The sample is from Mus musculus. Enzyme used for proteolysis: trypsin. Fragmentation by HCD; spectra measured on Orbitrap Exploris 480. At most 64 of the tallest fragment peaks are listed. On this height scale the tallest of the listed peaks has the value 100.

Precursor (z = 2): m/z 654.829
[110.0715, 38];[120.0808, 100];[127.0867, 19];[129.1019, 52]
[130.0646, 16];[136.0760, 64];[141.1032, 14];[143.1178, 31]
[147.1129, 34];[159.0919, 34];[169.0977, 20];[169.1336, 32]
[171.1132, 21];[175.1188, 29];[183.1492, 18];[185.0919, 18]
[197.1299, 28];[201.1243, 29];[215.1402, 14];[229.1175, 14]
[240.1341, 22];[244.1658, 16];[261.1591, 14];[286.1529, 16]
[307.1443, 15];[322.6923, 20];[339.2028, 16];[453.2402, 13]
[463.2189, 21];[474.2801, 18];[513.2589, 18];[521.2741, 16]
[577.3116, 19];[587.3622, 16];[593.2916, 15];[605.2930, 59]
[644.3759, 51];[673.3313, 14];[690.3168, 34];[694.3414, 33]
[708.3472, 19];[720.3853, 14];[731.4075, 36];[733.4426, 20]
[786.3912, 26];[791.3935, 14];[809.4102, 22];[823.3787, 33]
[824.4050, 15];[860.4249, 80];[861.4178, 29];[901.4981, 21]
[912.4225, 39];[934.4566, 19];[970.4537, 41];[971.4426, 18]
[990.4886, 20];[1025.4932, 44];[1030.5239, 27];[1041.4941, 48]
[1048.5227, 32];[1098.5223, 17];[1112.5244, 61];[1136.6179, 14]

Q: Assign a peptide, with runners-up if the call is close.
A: VPAAFDMMLTGR, probability 0.99

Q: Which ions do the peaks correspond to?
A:
* 175.1188 = y(1)
* 577.3116 = y(5)
* 708.3472 = y(6)
* 823.3787 = y(7)
* 970.4537 = y(8)
* 1041.4941 = y(9)
* 1112.5244 = y(10)
* 605.2930 = y(11)(2+)
* 197.1299 = b(2)
* 339.2028 = b(4)
* 169.1336 = a(2)
* 240.1341 = internal-PAA
* 120.0808 = imm. F

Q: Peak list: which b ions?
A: b2 and b4.